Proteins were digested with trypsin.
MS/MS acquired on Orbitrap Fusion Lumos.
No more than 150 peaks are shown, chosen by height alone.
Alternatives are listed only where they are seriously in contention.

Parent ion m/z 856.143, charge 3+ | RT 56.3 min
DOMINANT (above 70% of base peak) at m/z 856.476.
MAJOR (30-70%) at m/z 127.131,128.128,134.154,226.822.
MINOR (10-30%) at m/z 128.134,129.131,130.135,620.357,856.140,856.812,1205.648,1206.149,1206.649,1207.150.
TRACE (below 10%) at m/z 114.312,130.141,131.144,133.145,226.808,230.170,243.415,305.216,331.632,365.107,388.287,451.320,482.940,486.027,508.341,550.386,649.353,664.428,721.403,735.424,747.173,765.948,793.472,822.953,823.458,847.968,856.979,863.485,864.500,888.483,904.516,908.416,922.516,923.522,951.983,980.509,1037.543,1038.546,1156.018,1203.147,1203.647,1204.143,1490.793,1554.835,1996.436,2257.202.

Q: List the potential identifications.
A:
- [TMTpro]-SIDTAAAYK[TMTpro]N[Deamidated]EEGVGK[TMTpro], confident, 99%

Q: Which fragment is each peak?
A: [(127.131, "reporter ion"), (128.128, "reporter ion"), (128.134, "reporter ion"), (129.131, "reporter ion"), (130.135, "reporter ion"), (130.141, "reporter ion"), (131.144, "reporter ion"), (133.145, "reporter ion"), (134.154, "reporter ion"), (305.216, "cleaved tag"), (451.320, "y1"), (508.341, "y2"), (620.357, "b3"), (664.428, "y4"), (721.403, "b4"), (735.424, "y8 2+"), (793.472, "y5"), (822.953, "b10 2+"), (823.458, "b10 2+ M+1"), (856.140, "prec 3+"), (863.485, "b6"), (922.516, "y6"), (923.522, "y6 M+1"), (980.509, "b13 2+"), (1037.543, "y7"), (1038.546, "y7 M+1")]

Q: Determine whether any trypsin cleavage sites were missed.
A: Count: 1. Location: after K9.